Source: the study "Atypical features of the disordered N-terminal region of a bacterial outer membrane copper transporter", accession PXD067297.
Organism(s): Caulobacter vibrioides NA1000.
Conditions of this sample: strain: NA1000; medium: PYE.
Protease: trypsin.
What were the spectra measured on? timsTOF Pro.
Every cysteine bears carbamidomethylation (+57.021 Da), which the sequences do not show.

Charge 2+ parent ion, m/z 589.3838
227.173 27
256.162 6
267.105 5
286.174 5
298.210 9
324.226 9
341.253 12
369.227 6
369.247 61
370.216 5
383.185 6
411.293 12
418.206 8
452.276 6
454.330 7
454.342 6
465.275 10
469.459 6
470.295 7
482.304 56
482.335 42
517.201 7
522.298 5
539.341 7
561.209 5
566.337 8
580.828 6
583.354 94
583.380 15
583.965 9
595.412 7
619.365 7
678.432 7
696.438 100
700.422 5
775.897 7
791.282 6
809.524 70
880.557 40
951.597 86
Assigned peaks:
  227.173 b2
  298.210 b3
  341.253 a4
  369.247 b4
  465.275 y4-NH3
  482.304 y4
  482.335 b5
  566.337 y5-NH3
  583.354 y5
  595.412 b6
  678.432 y6-H2O
  696.438 y6
  809.524 y7
  880.557 y8
  951.597 y9
Top candidate: ILAALLTPPLR
Estimated confidence: very high, 99%
Mass error: -5.4 ppm
Cleavages seen: 6 of 10
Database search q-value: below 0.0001
Observed mass: 1176.753 Da
Stretches of unproven order: P8-R11